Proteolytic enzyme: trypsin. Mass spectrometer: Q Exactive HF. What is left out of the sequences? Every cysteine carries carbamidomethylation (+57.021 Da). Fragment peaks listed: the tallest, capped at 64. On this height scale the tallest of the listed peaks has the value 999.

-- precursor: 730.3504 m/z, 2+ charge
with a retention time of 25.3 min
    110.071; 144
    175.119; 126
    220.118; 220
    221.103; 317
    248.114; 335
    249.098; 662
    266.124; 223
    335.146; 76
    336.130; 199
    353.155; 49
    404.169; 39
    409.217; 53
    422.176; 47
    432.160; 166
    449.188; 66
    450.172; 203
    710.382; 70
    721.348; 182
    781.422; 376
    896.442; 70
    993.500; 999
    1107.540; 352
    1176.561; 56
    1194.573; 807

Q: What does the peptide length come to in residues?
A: The peptide is 13 residues long.

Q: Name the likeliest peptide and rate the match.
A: QHSNPDASTIYAR (0.99)

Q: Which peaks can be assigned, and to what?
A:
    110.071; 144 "immonium H"
    175.119; 126 "y1"
    220.118; 220 "?"
    221.103; 317 "?"
    248.114; 335 "b2-H2O"
    249.098; 662 "b2-NH3"
    266.124; 223 "b2"
    335.146; 76 "b3-H2O"
    336.130; 199 "b3-NH3"
    353.155; 49 "b3"
    404.169; 39 "?"
    409.217; 53 "y3"
    422.176; 47 "?"
    432.160; 166 "?"
    449.188; 66 "b4-H2O"
    450.172; 203 "b4-NH3"
    710.382; 70 "y6"
    721.348; 182 "precursor-H2O++"
    781.422; 376 "y7"
    896.442; 70 "y8"
    993.500; 999 "y9"
    1107.540; 352 "y10"
    1176.561; 56 "y11-H2O"
    1194.573; 807 "y11"

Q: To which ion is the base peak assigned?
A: The ion y9 accounts for m/z 993.500: the last 9 residues (PDASTIYAR), charge 1+.

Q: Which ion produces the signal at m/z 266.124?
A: m/z 266.124 is due to b2, that is, the first 2 residues (QH), charge 1+.

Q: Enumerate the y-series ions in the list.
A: y1, y3, y6, y7, y8, y9, y10 and y11.